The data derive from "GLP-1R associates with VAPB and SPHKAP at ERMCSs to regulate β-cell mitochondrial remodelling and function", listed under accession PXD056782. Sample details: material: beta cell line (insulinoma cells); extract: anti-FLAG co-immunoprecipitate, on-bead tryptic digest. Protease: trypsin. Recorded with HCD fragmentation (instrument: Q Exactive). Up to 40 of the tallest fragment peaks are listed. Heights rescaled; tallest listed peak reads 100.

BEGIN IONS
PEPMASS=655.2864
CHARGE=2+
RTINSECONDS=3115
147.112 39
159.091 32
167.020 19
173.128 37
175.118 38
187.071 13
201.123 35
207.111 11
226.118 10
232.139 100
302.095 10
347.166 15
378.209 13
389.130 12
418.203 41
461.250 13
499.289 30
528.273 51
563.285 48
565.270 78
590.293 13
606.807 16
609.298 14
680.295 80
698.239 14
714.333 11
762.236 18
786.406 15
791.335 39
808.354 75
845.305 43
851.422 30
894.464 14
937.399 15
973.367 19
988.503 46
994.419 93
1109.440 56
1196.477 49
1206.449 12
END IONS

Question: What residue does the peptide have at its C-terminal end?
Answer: It is arginine (R).

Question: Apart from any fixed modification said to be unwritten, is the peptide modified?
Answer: No, there is none to report.

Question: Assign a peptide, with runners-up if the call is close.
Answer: LSDGEQDFADGR
Confidence: 99%

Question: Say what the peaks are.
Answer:
175.118 → y1 +R
232.139 → y2 +G
347.166 → y3 +D
418.203 → y4 +A
565.270 → y5 +F
680.295 → y6 +D
808.354 → y7 +Q
937.399 → y8 +E
994.419 → y9 +G
1109.440 → y10 +D
1196.477 → y11 +S
201.123 → b2 +LS
791.335 → y7-NH3
173.128 → a2
187.071 → int. GE
302.095 → int. DGE
389.130 → int. SDGE

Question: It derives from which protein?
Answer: BCLAF1 and THRAP3 family member 3 (Bclaf3, B2GUW9), residues 295 to 306.